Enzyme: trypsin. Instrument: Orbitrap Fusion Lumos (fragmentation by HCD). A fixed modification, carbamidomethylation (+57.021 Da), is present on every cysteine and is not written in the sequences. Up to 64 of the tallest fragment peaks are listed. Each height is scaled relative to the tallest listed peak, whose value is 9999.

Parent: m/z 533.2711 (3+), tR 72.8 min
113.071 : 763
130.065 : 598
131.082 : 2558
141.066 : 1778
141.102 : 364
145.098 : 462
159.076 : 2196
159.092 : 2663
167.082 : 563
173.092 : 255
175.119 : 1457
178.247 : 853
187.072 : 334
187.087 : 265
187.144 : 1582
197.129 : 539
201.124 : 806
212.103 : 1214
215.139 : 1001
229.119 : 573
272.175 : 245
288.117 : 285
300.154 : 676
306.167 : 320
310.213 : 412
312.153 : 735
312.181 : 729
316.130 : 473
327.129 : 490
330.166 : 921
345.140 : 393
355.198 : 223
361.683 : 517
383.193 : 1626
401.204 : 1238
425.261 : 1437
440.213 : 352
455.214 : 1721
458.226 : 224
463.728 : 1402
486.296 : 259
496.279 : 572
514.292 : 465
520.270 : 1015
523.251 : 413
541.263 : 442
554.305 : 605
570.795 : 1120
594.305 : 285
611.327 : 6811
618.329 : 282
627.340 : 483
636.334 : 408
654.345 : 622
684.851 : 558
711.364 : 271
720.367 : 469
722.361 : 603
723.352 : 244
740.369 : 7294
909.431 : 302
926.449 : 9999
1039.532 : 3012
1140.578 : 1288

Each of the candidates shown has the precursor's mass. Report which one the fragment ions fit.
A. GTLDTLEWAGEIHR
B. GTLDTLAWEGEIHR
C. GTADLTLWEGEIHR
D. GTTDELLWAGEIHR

GTADLTLWEGEIHR, labeled C.

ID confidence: 99%
Labelled peaks:
ion	m/z
y7	926.449
y6	740.369
y5	611.327
y8	1039.532
imm(W)	159.092
a2	131.082
b2	159.076
b2-H2O	141.066
y7-NH3^2+	455.214
internal LT-CO	187.144
y1	175.119
y3	425.261
y7^2+	463.728
y9	1140.578
internal TADL	401.204
b3-H2O	212.103
y9^2+	570.795
y8^2+	520.270
internal LT	215.139
internal DLT	330.166
internal DL-CO	201.124
internal DLT-H2O	312.153
y2	312.181
internal ADL	300.154
b7-H2O	654.345
y4	554.305
y6-H2O	722.361
internal DL	229.119
y11^2+	684.851
internal LT-H2O	197.129
y6-H2O^2+	361.683
b4-H2O	327.129
y10^2+	627.340
internal WE	316.130
y12^2+	720.367
internal TA-CO	145.098
b6-H2O	541.263
b4	345.140
b5-H2O	440.213
internal AD	187.072
y5^2+	306.167
y7-NH3	909.431
y5-NH3	594.305
internal TAD	288.117
y10-H2O^2+	618.329
y12-H2O^2+	711.364
internal TA	173.092
b5	458.226